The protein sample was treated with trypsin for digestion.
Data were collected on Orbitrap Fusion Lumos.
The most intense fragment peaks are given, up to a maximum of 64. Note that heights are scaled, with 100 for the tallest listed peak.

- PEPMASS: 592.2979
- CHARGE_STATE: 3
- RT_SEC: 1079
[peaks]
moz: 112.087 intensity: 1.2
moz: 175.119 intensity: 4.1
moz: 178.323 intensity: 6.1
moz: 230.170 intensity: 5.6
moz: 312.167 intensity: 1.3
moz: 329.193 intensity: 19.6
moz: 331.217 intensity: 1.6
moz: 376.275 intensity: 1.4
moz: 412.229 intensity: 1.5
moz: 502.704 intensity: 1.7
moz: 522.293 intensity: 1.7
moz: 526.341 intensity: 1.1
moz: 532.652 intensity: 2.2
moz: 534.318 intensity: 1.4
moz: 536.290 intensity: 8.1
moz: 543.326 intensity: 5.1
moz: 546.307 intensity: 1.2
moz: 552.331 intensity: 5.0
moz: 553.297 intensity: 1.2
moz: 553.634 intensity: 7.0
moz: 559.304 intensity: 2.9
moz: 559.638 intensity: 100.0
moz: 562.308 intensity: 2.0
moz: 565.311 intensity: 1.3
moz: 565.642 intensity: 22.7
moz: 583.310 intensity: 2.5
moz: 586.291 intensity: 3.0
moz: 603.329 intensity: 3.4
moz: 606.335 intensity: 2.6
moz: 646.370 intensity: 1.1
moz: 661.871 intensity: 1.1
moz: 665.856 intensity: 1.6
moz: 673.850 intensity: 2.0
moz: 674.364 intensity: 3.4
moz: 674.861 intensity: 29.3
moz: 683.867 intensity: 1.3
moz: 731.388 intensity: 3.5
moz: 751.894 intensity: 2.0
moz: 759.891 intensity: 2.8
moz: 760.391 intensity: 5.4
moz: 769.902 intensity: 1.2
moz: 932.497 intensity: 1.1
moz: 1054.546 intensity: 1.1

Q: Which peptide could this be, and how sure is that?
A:
  (tmt)-TSQGAGPSRPPT(ph)PGR, probability 0.99

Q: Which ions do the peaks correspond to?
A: Imm-R-NH3 112.087; y1 175.119; intact tag 230.170; y3-NH3 312.167; y3 329.193; b1 331.217; y4-H3PO4 412.229; b9^2+ 536.290; b3 546.307; prec-H3PO4^3+ 559.638; prec-H2O^3+ 586.291; b4 603.329; y6-H3PO4 606.335; a5 646.370; y14-H3PO4^2+ 673.850; b5 674.364; b12-H3PO4^2+ 674.861; b6 731.388; b14-H3PO4^2+ 751.894; b9-NH3 1054.546

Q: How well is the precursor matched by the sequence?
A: The calculated value is m/z 592.2981, and the resulting error is -0.4 ppm.

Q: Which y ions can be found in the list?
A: y1 and y3.

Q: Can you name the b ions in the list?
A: b1, b3, b4, b5, b6 and b9.